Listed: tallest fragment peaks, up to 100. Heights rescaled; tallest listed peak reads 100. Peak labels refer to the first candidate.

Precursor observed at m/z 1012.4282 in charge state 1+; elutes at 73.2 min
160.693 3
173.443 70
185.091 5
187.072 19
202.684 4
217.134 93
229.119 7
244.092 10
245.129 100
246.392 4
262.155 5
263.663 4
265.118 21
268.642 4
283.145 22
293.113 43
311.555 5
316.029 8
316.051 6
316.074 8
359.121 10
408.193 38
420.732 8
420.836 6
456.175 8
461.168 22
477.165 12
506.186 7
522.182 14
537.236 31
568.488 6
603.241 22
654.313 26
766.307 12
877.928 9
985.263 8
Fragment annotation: 654.313 y5, 187.072 b2, 244.092 b3, 359.121 b4, 456.175 b5, 603.241 b6, 766.307 b7, 229.119 y2-H2O
Top hit: GEGDPFYEV (99%)
PTMs: none
Elemental formula: C46H61N9O17
Theoretical neutral mass: 1011.4185 Da
Intensity explained: 17%
Backbone bonds with an ion: 6 of 8
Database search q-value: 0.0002
Order taken from the database: G1-E2, E8-V9

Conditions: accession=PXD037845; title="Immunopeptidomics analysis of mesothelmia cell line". Taxonomy: Homo sapiens. Undigested sample; no protease applied. These spectra were measured on Orbitrap Fusion.